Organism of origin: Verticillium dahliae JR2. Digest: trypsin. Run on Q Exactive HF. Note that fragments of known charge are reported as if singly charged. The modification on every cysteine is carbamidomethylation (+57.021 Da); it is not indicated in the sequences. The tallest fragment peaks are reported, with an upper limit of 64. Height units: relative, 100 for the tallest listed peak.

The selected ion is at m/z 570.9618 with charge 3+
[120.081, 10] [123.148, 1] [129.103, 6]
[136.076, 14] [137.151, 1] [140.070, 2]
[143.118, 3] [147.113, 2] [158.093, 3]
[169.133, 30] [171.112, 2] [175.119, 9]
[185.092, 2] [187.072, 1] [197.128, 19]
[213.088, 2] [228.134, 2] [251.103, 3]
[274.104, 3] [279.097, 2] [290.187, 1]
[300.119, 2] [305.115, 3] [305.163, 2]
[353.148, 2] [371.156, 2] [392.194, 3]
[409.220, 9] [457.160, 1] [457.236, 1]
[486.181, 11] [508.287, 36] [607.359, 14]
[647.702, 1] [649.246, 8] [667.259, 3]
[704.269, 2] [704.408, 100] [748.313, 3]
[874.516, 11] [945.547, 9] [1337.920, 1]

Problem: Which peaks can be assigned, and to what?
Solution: immonium F (120.081), immonium Y (136.076), int(VA-CO) (143.118), y1-NH3+ (158.093), int(PV-CO) (169.133), int(VA) (171.112), y1+ (175.119), int(AD) (187.072), int(PV) (197.128), b2-H2O+ (213.088), int(VAG) (228.134), int(DY-CO) (251.103), int(SAD) (274.104), int(DY) (279.097), b3-H2O+ (300.119), y2-NH3+ (305.163), b4-H2O+ (371.156), y3-NH3+ (392.194), y3+ (409.220), b5-H2O+ (486.181), y4+ (508.287), y5+ (607.359), b6-H2O+ (649.246), b6+ (667.259), y6+ (704.408), b7-H2O+ (748.313), y8+ (874.516), y9+ (945.547)

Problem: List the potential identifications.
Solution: ETSADYVAGLPVVSFR
Estimated confidence: confident

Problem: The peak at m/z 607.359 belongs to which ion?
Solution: The m/z 607.359 peak is y5+, meaning the last 5 residues (VVSFR), charge 1+.

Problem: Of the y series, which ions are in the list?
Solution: y1, y3, y4, y5, y6, y8 and y9.